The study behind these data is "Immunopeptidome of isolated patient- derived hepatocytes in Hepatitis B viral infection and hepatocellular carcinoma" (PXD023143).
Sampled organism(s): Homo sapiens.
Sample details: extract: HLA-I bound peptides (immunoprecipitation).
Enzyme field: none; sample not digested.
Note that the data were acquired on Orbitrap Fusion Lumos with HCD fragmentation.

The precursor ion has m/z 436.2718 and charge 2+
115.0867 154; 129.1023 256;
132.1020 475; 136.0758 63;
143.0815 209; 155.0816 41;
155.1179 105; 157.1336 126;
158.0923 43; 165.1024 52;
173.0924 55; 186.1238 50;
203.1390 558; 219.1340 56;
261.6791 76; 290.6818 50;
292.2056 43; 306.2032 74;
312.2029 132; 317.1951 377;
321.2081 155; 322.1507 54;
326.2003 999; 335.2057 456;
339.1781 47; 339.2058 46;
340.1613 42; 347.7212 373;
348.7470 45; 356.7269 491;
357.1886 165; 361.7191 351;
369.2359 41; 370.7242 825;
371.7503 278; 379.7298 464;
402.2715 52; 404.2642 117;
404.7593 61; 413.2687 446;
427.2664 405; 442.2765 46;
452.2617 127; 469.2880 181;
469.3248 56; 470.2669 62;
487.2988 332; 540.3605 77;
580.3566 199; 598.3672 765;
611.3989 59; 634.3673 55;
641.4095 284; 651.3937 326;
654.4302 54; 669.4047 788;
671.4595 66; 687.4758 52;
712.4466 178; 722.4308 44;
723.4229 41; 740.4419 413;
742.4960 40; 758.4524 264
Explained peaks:
- y1 +L, 132.10
- y2 +A, 203.14
- y4 +KA, 402.27
- y6 +RL, 671.46
- y7 +A, 742.50
- y7 2+, 371.75
- b3 +EAR, 357.19
- b5 +LK, 598.37
- b6 +A, 669.40
- b6 2+, 335.21
- b7 +A, 740.44
- b7 2+, 370.72
- y6-NH3, 654.43
- b3-H2O, 339.18
- b3-NH3, 340.16
- b4-H2O, 452.26
- b5-H2O, 580.36
- b5-H2O 2+, 290.68
- b6-H2O, 651.39
- b6-H2O 2+, 326.20
- b7-H2O, 722.43
- b7-H2O 2+, 361.72
- a2, 173.09
- a6, 641.41
- a7, 712.45
- precursor-H2O 2+, 427.27
- int(AA-CO), 115.09
- int(AA), 143.08
- int(ARLK), 469.32
Best candidate: EARLKAAL - 0.50; alternatively EARLKAAI - 0.50